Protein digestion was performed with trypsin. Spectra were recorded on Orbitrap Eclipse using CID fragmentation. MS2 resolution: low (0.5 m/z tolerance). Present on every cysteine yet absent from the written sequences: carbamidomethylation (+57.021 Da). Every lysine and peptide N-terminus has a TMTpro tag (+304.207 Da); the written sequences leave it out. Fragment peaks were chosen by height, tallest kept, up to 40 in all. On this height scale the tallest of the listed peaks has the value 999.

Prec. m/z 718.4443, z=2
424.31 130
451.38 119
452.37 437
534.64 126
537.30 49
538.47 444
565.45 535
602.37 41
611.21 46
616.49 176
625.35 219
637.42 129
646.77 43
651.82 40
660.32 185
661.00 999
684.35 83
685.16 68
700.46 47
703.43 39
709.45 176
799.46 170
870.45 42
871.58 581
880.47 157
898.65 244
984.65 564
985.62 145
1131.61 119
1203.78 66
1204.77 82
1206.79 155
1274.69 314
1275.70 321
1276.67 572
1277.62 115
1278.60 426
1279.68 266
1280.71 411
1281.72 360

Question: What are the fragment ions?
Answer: 424.31 (a1) | 451.38 (y1) | 452.37 (b1) | 537.30 (a2) | 538.47 (y2) | 565.45 (b2) | 637.42 (y3) | 684.35 (a3) | 709.45 (precursor-H2O^2) | 799.46 (b4) | 871.58 (y5) | 898.65 (b5) | 984.65 (y6) | 985.62 (b6)

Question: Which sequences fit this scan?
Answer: FLFSVSK, 0.98

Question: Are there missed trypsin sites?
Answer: No site was missed.

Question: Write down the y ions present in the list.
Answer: y1, y2, y3, y5 and y6.

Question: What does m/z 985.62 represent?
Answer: At m/z 985.62 the ion is b6, which denotes the first 6 residues (FLFSVS), charge 1+.

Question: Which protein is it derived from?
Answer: Rod cGMP-specific 3',5'-cyclic phosphodiesterase subunit beta (Pde6b, P23440), residues 543 to 549.